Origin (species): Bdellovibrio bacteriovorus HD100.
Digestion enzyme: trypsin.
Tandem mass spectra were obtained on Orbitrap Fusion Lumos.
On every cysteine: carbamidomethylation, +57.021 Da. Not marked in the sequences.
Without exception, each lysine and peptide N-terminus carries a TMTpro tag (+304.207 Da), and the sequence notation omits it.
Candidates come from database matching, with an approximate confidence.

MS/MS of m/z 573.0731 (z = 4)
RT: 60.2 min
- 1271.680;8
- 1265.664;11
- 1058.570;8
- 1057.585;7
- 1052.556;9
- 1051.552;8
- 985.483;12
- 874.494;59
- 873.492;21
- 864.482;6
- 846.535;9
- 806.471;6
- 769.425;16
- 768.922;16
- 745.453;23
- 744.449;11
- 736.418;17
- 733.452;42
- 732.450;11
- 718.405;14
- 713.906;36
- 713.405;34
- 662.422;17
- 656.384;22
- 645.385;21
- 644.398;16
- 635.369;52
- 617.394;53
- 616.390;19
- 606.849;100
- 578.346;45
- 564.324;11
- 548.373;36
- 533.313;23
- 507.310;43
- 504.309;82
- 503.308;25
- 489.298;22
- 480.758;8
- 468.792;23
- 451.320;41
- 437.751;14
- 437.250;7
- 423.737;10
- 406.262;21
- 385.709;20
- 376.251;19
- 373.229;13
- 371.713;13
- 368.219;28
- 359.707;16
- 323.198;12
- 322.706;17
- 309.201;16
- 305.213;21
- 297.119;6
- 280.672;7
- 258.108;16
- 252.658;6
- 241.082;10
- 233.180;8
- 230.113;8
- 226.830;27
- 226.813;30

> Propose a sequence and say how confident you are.
TTAGTQNVFEISEKR, probability 99%

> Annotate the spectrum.
230.113 internal-TAG; 305.213 intact tag; 406.262 b1; 468.792 y5 2+; 489.298 b2-H2O; 507.310 b2; 533.313 y6 2+; 578.346 b3; 606.849 y7 2+; 635.369 b4; 656.384 y8 2+; 713.405 y9 2+; 713.906 y9 2+ iso1; 718.405 b5-H2O; 736.418 b5; 768.922 y10-NH3 2+; 769.425 y10-NH3 2+ iso1; 806.471 y4-NH3; 864.482 b6

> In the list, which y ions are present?
y5, y6, y7, y8 and y9.